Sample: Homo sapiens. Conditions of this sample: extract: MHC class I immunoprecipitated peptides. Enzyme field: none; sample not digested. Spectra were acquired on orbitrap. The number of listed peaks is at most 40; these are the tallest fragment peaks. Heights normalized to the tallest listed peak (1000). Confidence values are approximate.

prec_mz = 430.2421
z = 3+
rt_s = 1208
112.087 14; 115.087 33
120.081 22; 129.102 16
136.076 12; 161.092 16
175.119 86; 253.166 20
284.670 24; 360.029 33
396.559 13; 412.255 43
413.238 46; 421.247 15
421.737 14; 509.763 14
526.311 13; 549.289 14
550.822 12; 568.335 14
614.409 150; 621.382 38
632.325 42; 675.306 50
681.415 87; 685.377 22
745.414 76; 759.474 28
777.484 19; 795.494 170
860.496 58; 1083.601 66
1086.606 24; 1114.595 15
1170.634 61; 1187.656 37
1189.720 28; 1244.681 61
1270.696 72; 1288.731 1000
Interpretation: TSSQRDLAVRR
P(correct): 90%
Runners-up: none
Modified residues: none
Calculated mass: 1287.7007 Da
Mass error: +2.9 ppm
Intensity explained: 22%
Cleavages seen: 4 of 10
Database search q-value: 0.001
Source protein: Membrane-bound glycerophospholipid O-acyltransferase 2 (MBOAT2, Q6ZWT7)
Precursor neutral mass: 1287.704 Da
Peak annotations: 614.409: y5, 175.119: y1, 1083.601: y9-17, 1170.634: y10-17, 675.306: b6, 1187.656: y10, 1086.606: a10, 161.092: a2, 1114.595: b10, 549.289: b10-17^2, 112.087: immonium R-17, 396.559: y10^3, 550.822: y9^2